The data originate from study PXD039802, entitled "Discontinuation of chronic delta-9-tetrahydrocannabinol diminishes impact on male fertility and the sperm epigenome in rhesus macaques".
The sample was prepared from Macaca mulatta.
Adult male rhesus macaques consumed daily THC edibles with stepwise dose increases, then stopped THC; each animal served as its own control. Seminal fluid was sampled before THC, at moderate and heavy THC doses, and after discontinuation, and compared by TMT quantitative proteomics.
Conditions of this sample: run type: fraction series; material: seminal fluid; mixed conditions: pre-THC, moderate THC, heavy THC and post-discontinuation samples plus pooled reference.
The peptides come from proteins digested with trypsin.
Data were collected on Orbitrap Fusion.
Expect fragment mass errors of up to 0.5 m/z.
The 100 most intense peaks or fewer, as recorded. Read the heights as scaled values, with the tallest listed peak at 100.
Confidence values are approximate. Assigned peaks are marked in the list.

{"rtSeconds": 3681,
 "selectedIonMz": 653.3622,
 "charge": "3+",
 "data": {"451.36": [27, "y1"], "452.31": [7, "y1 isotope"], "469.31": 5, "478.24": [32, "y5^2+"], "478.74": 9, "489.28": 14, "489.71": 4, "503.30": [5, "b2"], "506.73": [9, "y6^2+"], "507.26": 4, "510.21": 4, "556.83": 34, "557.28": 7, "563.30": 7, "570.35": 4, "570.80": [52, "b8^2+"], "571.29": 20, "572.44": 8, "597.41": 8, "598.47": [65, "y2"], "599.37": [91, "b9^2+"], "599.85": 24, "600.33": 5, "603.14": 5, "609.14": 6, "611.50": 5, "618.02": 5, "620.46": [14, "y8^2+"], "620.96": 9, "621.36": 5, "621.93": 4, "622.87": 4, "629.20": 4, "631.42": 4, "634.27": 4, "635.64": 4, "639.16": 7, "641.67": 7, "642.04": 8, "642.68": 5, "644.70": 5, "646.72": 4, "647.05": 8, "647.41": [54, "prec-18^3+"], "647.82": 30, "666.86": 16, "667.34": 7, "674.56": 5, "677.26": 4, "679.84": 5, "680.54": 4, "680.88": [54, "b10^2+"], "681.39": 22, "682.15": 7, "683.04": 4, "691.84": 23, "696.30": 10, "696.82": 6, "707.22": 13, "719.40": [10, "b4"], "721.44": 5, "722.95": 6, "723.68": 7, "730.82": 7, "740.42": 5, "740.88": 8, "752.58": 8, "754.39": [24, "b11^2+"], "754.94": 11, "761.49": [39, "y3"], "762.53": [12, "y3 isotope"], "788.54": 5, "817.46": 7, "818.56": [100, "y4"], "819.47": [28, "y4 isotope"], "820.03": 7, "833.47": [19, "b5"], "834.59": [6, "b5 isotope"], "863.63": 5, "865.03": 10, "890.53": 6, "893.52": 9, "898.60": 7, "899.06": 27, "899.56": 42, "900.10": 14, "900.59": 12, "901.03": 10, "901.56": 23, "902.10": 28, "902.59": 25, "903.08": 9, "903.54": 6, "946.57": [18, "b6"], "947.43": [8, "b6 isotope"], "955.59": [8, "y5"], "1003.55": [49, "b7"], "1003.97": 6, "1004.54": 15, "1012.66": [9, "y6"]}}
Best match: (+304.21)-PTSENLGHGYFK(+304.21)
Certainty: 99%
PTMs: a TMTpro tag on the N-terminus and a TMTpro tag on K12
Explained intensity: 50%
Precursor neutral mass: 1957.065 Da